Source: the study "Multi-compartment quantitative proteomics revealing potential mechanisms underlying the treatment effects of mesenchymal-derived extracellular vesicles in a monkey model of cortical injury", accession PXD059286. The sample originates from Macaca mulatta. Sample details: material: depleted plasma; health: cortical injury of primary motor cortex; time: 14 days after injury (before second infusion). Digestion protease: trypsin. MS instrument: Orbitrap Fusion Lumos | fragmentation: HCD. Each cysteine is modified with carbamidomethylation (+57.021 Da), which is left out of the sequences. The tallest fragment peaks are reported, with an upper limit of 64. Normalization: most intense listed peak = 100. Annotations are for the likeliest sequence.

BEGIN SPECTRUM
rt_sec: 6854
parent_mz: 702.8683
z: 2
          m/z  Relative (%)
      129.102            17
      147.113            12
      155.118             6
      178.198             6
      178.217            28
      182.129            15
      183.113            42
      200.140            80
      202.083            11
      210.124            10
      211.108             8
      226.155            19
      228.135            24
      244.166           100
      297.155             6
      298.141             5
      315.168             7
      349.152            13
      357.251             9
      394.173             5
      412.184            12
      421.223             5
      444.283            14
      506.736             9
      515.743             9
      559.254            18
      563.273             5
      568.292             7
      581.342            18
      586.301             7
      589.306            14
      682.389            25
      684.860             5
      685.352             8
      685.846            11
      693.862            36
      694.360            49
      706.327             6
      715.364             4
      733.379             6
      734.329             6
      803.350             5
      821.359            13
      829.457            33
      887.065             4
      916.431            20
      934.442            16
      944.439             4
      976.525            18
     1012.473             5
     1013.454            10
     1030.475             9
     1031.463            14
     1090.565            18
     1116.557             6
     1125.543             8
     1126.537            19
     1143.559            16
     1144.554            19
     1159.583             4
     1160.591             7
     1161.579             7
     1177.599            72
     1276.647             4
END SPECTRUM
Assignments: y1+ 147.11; y2+ 244.17; y3+ 357.25; y4+ 444.28; y5+ 581.34; y6+ 682.39; y7+ 829.46; y8+ 976.53; y9+ 1090.57; y10+ 1177.60; y10++ 589.31; b2+ 228.14; b3+ 315.17; b10+ 1161.58; y1-H2O+ 129.10; y2-H2O+ 226.16; y10-H2O+ 1159.58; b2-H2O+ 210.12; b2-NH3+ 211.11; b3-H2O+ 297.16; b3-NH3+ 298.14; b4-NH3+ 412.18; b5-NH3+ 559.25; b6-NH3+ 706.33; b8-NH3+ 944.44; b9-H2O+ 1030.48; b9-NH3+ 1031.46; b9-H2O++ 515.74; b10-H2O+ 1143.56; b10-NH3+ 1144.55; a2+ 200.14; precursor-H2O++ 693.86; precursor-NH3++ 694.36; internal-SN 202.08; internal-SNF 349.15
First choice: QVSNFFTHSLPK (0.99)
Matched intensity: 72% | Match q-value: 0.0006 | Neutral mass: 1403.722 Da